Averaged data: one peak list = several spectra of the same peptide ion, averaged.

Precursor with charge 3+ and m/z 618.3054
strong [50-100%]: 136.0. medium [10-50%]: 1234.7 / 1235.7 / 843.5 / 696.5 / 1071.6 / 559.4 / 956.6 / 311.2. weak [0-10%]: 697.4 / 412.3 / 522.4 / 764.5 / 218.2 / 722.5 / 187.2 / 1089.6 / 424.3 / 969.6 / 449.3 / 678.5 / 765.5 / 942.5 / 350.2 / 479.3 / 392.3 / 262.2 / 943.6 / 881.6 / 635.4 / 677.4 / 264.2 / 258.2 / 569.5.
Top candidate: VYADGIYDLFHFGHAK, probability 0.99
Modified residues: none
Calculated mass: 1851.8944 Da
Intensity explained: 79%
Cleavages seen: 9 of 15
Order not shown by the fragments: V1-D4, G5-I6, G13-H14, A15-K16
Fragment matches: 136.0 [Y immonium]; 218.2 [y2]; 412.3 [y4]; 449.3 [b4]; 559.4 [y5]; 678.5 [y6-H2O]; 696.5 [y6]; 697.4 [y6+i]; 764.5 [b7-H2O]; 765.5 [b7-H2O+i]; 843.5 [y7]; 956.6 [y8]; 1071.6 [y9]; 1234.7 [y10]; 1235.7 [y10+i]

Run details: The sample was taken from Zea mays. Fragmented using HCD. Fragment m/z values are accurate only to about 0.5.